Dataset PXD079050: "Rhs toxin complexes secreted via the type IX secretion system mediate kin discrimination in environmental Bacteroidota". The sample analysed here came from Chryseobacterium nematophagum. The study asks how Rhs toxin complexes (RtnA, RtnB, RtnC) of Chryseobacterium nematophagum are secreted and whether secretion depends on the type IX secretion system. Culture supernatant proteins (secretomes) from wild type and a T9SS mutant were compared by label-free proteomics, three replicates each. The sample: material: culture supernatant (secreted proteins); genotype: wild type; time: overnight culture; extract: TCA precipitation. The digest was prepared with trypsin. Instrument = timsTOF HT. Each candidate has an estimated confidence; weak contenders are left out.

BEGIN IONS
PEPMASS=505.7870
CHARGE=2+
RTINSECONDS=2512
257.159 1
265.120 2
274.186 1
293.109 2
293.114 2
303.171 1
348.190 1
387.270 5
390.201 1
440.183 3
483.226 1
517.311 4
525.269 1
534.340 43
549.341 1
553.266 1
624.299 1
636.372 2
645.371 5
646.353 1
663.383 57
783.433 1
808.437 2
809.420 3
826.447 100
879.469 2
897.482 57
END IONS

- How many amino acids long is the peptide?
  The peptide is 8 residues long.

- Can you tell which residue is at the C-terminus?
  That is arginine (R).

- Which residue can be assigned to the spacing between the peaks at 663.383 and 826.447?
  The match is tyrosine (Y): gap 163.064, residue mass 163.063.

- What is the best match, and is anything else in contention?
  LAYEFIVR
Chance of being right: 98%
Alternative assignments: none in contention

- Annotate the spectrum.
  {"y2 +VR": 274.186, "y3 +I": 387.270, "y4 +F": 534.340, "y5 +E": 663.383, "y6 +Y": 826.447, "y7 +A": 897.482, "b3 +LAY": 348.190, "b5 +EF": 624.299, "y2-NH3": 257.159, "y4-NH3": 517.311, "y5-H2O": 645.371, "y5-NH3": 646.353, "y6-H2O": 808.437, "y6-NH3": 809.420, "y7-H2O": 879.469, "int YE-CO": 265.120, "int YE": 293.114, "int EFI": 390.201, "int YEF": 440.183, "int YEFI": 553.266}